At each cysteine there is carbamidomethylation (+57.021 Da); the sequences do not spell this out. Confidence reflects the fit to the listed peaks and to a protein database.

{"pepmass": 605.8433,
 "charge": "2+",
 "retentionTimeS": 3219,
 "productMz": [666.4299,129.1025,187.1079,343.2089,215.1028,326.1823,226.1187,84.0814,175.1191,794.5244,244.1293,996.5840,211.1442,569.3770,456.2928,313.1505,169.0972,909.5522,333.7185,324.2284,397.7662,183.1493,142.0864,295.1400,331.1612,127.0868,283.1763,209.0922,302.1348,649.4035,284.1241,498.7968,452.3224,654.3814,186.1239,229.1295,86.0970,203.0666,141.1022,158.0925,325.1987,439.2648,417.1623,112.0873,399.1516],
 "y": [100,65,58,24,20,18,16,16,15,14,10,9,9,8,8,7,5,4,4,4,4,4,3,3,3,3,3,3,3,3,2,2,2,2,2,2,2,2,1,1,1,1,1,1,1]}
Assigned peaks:
- y1 +R, 175.1191
- y3 +PA, 343.2089
- y4 +I, 456.2928
- y5 +L, 569.3770
- y6 +P, 666.4299
- y6++, 333.7185
- y7 +K, 794.5244
- y7++, 397.7662
- y8 +D, 909.5522
- y9 +S, 996.5840
- y9++, 498.7968
- b2 +DV, 215.1028
- b3 +S, 302.1348
- b4 +D, 417.1623
- y1-NH3, 158.0925
- y2-NH3, 229.1295
- y3-H2O, 325.1987
- y3-NH3, 326.1823
- y4-NH3, 439.2648
- y6-NH3, 649.4035
- b3-H2O, 284.1241
- b4-H2O, 399.1516
- a2, 187.1079
- internal PA-CO, 141.1022
- internal PA, 169.0972
- internal PL-CO, 183.1493
- internal SD, 203.0666
- internal PL, 211.1442
- internal DK, 244.1293
- internal SDK-H2O, 313.1505
- internal PLI, 324.2284
- internal SDK, 331.1612
- internal KPLI, 452.3224
- imm. K-NH3, 84.0814
- imm. L/I, 86.0970
- imm. R-NH3, 112.0873
Putative IDs:
1. DVSDKPLIPAR	99%
Modifications: none; Formula: C53H91N15O17; Mass error: +0.3 ppm; Share of listed intensity explained: 79%; Organism: Staphylococcus aureus; Measured neutral mass: 1209.672 Da

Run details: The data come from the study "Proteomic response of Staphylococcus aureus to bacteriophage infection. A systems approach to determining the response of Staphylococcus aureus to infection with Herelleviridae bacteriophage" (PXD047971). The biological material was derived from Staphylococcus aureus. Digestion of the proteins employed trypsin. Which instrument? Q Exactive HF.